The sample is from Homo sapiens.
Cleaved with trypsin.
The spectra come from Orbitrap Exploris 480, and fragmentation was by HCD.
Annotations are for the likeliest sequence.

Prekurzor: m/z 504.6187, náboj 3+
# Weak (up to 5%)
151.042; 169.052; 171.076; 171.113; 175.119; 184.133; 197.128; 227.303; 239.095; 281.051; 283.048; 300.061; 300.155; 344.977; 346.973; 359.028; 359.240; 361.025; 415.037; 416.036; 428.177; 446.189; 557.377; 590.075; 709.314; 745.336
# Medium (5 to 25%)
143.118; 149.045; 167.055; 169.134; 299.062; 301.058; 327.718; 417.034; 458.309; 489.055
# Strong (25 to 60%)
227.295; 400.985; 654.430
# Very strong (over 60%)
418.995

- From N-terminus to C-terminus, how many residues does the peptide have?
  Length: 15 residues.

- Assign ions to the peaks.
  a2 (143.118) | b2 (171.113) | y1 (175.119) | b3 (300.155) | y6++ (327.718) | y3 (359.240) | y4 (458.309) | y5 (557.377) | y6 (654.430) | b8 (745.336)

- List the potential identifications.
  - GLESTAGEIPVVAIR - 0.99

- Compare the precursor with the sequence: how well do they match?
  The expected m/z is 504.6191, making the error -0.8 ppm.

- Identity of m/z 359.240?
  The ion y3 gives the peak at m/z 359.240; it corresponds to the last 3 residues (AIR), charge 1+.